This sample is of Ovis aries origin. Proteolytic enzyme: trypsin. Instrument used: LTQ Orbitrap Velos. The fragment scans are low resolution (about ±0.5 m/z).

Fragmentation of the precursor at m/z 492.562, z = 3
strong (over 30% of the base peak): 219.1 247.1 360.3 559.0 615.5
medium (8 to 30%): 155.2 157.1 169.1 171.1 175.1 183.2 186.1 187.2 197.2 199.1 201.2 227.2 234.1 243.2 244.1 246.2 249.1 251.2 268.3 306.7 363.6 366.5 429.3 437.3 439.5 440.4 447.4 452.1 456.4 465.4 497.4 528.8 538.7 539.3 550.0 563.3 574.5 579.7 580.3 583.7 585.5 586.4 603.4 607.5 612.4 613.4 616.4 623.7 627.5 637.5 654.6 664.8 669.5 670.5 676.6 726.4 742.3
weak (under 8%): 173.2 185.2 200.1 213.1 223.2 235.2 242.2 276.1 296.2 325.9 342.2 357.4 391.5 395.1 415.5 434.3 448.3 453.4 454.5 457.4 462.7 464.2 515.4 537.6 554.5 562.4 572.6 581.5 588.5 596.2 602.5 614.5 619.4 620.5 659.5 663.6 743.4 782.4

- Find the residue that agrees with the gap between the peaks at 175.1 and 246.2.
  Observed 71.1, residue mass 71.0, matched to alanine (A).

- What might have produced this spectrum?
  * M(ox)VLENFGGDGH(cam)AR (85%)

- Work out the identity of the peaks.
  175.1 is y1, 246.2 is y2, 440.4 is y3, 497.4 is y4, 612.4 is y5, 669.5 is y6, 726.4 is y7, 437.3 is y8(2+), 559.0 is y10(2+), 615.5 is y11(2+), 247.1 is b2, 360.3 is b3, 603.4 is b5, 342.2 is b3-H2O, 219.1 is a2, 670.5 is y6 isotope

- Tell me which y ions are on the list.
  y1, y2, y3, y4, y5, y6, y7, y8, y10 and y11.

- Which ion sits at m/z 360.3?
  m/z 360.3 is b3: the first 3 residues (MVL), charge 1+.

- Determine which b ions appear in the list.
  b2, b3 and b5.

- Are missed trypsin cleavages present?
  No missed sites.